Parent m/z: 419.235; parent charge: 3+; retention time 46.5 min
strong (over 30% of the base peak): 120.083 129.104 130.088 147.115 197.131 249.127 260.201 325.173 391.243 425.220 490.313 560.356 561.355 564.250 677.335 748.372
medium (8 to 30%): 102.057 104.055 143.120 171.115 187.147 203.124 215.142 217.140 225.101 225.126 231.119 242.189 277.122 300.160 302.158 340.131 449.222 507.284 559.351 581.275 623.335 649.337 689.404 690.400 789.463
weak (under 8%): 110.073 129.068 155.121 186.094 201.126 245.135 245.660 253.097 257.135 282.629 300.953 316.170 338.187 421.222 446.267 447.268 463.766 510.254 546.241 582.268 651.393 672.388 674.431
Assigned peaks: 102.057 is a1, 104.055 is imm(M), 110.073 is imm(H), 129.104 is y1-18, 130.088 is y1-17, 143.120 is internal AV-28, 147.115 is y1, 171.115 is internal AV, 201.126 is internal LS, 203.124 is internal VM-28, 215.142 is a2, 217.140 is internal MI-28, 225.101 is internal SH, 225.126 is b2-18, 231.119 is internal VM, 242.189 is y2-18, 245.135 is internal MI, 245.660 is y4(2+), 253.097 is internal HD, 260.201 is y2, 282.629 is b5-18(2+), 300.160 is internal DIA, 302.158 is internal AVM, 338.187 is internal LSH, 340.131 is internal SHD, 391.243 is y3, 449.222 is b4-18, 463.766 is y8(2+), 490.313 is y4, 507.284 is y9(2+), 561.355 is y5, 564.250 is b5-18, 674.431 is y6, 677.335 is b6-18, 748.372 is b7-18, 789.463 is y7
Interpretation: ELSHDIAVMIK
Estimated confidence: 99%
Theoretical neutral mass: 1254.6642 Da
Intensity explained: 64%
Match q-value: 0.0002
Species: Brochothrix thermosphacta
Precursor neutral mass: 1254.683 Da

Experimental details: The protease here was trypsin. Mass spectrometer: Q Exactive HF-X. Fragmentation method: HCD.